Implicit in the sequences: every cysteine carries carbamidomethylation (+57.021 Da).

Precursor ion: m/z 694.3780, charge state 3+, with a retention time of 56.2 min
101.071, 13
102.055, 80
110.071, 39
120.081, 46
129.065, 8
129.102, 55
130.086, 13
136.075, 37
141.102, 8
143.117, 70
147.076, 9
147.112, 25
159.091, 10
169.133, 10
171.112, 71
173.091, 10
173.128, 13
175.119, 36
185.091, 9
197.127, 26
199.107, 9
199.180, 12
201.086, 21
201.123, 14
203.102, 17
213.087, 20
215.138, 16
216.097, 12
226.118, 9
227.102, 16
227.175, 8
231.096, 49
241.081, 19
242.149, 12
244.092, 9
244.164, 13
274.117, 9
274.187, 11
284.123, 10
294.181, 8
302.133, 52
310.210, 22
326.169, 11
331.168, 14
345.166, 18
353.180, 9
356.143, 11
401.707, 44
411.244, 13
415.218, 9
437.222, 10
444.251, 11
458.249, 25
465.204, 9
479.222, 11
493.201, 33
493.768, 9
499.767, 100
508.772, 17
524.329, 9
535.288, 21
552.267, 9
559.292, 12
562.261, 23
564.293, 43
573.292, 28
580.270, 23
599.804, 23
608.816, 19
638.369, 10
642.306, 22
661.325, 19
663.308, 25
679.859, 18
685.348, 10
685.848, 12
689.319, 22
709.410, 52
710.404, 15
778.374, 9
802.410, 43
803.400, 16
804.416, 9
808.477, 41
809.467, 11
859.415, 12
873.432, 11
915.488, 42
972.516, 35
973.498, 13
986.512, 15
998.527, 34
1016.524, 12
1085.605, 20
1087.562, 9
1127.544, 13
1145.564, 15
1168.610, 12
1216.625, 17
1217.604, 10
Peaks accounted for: none
Suggested sequence: no peptide assigned

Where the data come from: The specimen is from Homo sapiens. Sample details: material: cells; treatment: bait: FLAG-S-USP46; extract: tandem affinity purification (anti-FLAG then S-protein). Digested with trypsin. The fragmentation method was HCD, and the measurements were made on Q Exactive.